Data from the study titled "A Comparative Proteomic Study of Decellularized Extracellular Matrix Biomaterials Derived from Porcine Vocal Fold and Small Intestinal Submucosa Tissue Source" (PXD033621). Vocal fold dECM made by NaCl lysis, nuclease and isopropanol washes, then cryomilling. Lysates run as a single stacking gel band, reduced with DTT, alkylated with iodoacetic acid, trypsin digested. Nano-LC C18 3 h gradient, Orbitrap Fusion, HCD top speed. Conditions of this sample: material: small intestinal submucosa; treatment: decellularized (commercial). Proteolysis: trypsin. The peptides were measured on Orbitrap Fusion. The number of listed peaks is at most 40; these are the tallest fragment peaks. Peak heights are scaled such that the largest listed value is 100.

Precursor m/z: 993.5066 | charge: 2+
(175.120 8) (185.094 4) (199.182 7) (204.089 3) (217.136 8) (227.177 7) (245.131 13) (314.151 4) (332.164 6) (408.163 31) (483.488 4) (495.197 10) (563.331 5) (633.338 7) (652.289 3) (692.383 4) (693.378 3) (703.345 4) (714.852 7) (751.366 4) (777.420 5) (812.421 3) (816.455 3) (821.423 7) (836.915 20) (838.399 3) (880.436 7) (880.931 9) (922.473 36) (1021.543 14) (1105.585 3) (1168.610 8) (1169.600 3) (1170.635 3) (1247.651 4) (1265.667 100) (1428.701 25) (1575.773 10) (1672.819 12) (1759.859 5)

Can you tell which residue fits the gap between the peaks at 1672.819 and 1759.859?
Gap 87.040: serine (S), residue mass 87.032.

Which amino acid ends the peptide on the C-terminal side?
That is arginine (R).

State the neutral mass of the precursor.
Neutral mass: 1984.999 Da; formula: (m/z − 1.00728) × 2.

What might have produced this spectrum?
LLSPFM[Dioxidation]PFVTEELFQR [highly likely, 90%]

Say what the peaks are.
- 175.120: y1
- 185.094: internal-SP
- 199.182: a2
- 217.136: internal-PF-CO
- 227.177: b2
- 245.131: internal-PF
- 314.151: internal-SPF-H2O
- 332.164: internal-SPF
- 408.163: internal-PFM[Dioxidation]
- 495.197: internal-SPFM[Dioxidation]
- 563.331: y4
- 633.338: y10²⁺
- 652.289: internal-PFM[Dioxidation]PF
- 692.383: y5
- 714.852: y11²⁺
- 821.423: y6
- 836.915: y13²⁺
- 880.436: y14²⁺
- 880.931: y14²⁺ 13C
- 922.473: y7
- 1021.543: y8
- 1168.610: y9
- 1247.651: y10-H2O
- 1265.667: y10
- 1428.701: y11
- 1575.773: y12
- 1672.819: y13
- 1759.859: y14